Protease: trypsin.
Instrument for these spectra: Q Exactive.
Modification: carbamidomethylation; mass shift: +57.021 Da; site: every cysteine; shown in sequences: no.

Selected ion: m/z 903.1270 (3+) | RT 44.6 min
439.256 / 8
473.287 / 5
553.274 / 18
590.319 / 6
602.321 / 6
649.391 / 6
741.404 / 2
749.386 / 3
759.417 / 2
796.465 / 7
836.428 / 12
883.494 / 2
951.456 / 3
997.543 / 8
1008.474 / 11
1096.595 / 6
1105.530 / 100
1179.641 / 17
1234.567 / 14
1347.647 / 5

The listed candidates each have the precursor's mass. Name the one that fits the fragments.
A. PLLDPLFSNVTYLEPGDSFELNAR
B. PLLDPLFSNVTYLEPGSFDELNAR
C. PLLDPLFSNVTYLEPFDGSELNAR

A, that is, PLLDPLFSNVTYLEPGDSFELNAR. Matched b and y ion counts: 16 for A, 14 for B and 13 for C.

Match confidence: 99%
Identified fragments: 1105.53 y10, 553.27 y10 2+, 1179.64 b11-H2O, 1234.57 y11, 836.43 y7, 1008.47 y9, 439.26 b4, 997.54 b9, 796.47 b7, 1096.60 b10, 602.32 y5, 649.39 b6, 473.29 y4, 1347.65 y12, 951.46 y8, 749.39 y6, 883.49 b8